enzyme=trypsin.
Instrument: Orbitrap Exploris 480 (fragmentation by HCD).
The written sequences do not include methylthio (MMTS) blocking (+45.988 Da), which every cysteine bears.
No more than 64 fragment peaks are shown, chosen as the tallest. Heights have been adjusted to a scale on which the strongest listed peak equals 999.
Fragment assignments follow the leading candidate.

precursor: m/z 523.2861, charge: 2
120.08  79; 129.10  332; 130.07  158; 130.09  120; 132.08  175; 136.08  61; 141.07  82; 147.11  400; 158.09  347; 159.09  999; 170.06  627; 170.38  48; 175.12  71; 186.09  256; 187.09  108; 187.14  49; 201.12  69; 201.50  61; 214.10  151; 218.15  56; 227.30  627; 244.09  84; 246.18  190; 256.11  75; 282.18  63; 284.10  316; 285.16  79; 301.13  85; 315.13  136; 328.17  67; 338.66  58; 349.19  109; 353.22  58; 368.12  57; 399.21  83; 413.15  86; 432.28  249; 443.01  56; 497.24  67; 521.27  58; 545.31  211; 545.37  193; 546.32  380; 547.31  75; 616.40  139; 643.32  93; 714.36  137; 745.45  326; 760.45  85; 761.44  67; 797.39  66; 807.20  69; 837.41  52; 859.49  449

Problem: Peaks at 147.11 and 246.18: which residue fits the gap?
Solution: The match is valine (V): gap 99.07, residue mass 99.07.

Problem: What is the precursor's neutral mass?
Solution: Subtract 1.00728 from the m/z and multiply the result by 2: 1044.558 Da.

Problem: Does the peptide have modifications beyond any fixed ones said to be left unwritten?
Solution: No, none to report.

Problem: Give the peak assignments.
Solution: 147.11 [y1], 246.18 [y2], 432.28 [y4], 545.37 [y5], 616.40 [y6], 745.45 [y7], 859.49 [y8], 301.13 [b2], 129.10 [y1-H2O], 130.09 [y1-NH3], 284.10 [b2-NH3], 413.15 [b3-NH3], 315.13 [internal NEA], 159.09 [Imm-W]

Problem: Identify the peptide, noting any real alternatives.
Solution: WNEAISVVK
Assignment confidence: 0.99
Could also be: none

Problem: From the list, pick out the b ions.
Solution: b2.

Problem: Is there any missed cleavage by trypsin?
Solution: It has none.

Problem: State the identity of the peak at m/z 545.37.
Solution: m/z: 545.37 | Ion: y5 | Description: the last 5 residues (ISVVK), charge 1+